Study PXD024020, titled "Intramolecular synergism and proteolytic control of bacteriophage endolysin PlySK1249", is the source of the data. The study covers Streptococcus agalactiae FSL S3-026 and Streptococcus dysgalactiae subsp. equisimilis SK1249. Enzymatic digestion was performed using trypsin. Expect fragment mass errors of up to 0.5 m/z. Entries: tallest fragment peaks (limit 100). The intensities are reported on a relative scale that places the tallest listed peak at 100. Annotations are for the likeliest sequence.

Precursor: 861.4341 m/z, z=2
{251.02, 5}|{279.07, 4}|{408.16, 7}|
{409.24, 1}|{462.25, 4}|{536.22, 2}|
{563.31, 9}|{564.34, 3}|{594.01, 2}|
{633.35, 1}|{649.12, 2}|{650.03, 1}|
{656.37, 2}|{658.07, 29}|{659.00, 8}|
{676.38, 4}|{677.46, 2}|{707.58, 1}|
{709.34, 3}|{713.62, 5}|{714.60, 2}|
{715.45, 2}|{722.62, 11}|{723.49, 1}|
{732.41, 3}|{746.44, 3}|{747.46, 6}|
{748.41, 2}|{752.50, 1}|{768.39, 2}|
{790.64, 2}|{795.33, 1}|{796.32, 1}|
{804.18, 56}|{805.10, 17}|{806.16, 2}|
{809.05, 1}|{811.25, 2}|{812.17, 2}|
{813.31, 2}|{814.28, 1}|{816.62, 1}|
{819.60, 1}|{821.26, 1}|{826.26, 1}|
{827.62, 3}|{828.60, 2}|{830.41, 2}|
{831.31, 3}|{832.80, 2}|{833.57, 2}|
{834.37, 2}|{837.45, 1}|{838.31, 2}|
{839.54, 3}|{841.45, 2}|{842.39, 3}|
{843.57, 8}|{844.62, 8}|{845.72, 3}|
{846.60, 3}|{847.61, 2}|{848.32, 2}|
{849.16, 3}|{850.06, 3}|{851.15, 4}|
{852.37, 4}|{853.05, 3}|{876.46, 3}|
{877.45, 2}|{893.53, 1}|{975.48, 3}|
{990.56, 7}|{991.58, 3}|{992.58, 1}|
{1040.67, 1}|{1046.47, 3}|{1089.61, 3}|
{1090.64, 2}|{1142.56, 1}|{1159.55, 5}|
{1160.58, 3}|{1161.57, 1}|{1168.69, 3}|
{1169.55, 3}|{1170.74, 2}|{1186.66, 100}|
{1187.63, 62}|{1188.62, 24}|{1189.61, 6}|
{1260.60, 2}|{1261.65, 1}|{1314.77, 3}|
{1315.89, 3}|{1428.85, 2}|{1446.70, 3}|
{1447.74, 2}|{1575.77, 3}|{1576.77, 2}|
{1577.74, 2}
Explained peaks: {"a2": 251.02, "b2": 279.07, "b3": 408.16, "b3 isotope": 409.24, "y4": 462.25, "y5": 563.31, "y5 isotope": 564.34, "y12^2+": 658.07, "y6": 676.38, "y6 isotope": 677.46, "y13^2+": 722.62, "b6": 732.41, "y7": 747.46, "y7 isotope": 748.41, "y14^2+": 804.18, "y8": 876.46, "y8 isotope": 877.45, "b8": 975.48, "y9": 990.56, "y9 isotope": 991.58, "b9": 1046.47, "y10": 1089.61, "y10 isotope": 1090.64, "b10": 1159.55, "b10 isotope": 1160.58, "y11-18": 1168.69, "y11-17": 1169.55, "y11-17 isotope": 1170.74, "y11": 1186.66, "y11 isotope": 1187.63, "y12": 1314.77, "y12 isotope": 1315.89, "b13": 1446.70, "b13 isotope": 1447.74, "b14": 1575.77, "b14 isotope": 1576.77}
Putative peptide: DYEKPVNEAITSVEK, 0.99
PTMs: none
Theoretical neutral mass: 1720.8519 Da
Error: +1.0 ppm
Bond coverage: 13 of 14
Measured neutral mass: 1720.854 Da
Residues whose order the peaks leave open: S12-V13